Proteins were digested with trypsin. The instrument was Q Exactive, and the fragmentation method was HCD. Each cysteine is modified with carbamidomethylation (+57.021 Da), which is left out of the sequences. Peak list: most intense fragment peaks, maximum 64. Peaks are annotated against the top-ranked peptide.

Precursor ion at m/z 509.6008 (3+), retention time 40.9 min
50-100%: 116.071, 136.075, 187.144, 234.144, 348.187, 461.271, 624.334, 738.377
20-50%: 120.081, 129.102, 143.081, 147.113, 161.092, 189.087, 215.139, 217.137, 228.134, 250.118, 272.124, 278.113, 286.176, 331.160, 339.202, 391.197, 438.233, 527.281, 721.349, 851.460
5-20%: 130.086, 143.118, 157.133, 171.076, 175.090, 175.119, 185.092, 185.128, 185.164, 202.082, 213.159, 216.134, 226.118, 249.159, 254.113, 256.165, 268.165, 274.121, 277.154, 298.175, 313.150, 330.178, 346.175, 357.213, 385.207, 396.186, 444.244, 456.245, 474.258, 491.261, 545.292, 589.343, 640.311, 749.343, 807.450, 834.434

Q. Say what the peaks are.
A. 147.113 (y1 +K); 234.144 (y2 +S); 348.187 (y3 +N); 461.271 (y4 +I); 624.334 (y5 +Y); 738.377 (y6 +N); 851.460 (y7 +I); 189.087 (b2 +ST); 474.258 (b5 +TLA); 545.292 (b6 +A); 129.102 (y1-H2O); 130.086 (y1-NH3); 216.134 (y2-H2O); 330.178 (y3-H2O); 331.160 (y3-NH3); 444.244 (y4-NH3); 721.349 (y6-NH3); 834.434 (y7-NH3); 171.076 (b2-H2O); 272.124 (b3-H2O); 385.207 (b4-H2O); 456.245 (b5-H2O); 161.092 (a2); 143.081 (int(AA)); 157.133 (int(LA-CO)); 185.128 (int(LA)); 187.144 (int(TL-CO)); 202.082 (int(NS)); 215.139 (int(TL)); 228.134 (int(IN)); 249.159 (int(YI-CO)); 250.118 (int(NY-CO)); 256.165 (int(LAA)); 268.165 (int(TLA-H2O)); 274.121 (int(AAM)); 277.154 (int(YI)); 278.113 (int(NY)); 286.176 (int(TLA)); 357.213 (int(TLAA)); 391.197 (int(INY)); 136.075 (imm Y)

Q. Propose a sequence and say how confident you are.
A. STTLAAMINYINSK
Certainty: 0.99